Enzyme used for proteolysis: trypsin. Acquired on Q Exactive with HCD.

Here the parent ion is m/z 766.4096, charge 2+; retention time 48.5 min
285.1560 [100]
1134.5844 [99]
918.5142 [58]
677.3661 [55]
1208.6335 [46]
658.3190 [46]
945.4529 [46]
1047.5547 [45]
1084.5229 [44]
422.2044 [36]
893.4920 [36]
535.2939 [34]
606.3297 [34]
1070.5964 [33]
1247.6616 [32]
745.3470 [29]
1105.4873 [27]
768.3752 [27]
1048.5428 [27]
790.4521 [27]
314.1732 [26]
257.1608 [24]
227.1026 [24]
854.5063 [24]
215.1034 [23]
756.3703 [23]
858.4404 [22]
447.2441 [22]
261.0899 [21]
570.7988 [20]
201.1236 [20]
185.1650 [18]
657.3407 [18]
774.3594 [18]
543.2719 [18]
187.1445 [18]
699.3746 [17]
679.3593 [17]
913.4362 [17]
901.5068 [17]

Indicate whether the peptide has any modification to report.
Yes, it is modified: oxidation on M13.

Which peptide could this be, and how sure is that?
VGQLSEGAIAAIM[Oxidation]QK, secure, 99%

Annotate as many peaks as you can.
422.2044 y3, 535.2939 y4, 606.3297 y5, 677.3661 y6, 790.4521 y7, 918.5142 y9, 1047.5547 y10, 1134.5844 y11, 1247.6616 y12, 285.1560 b3, 854.5063 y9-CH4SO, 679.3593 y13-H2O++, 257.1608 a3, 201.1236 int(LS)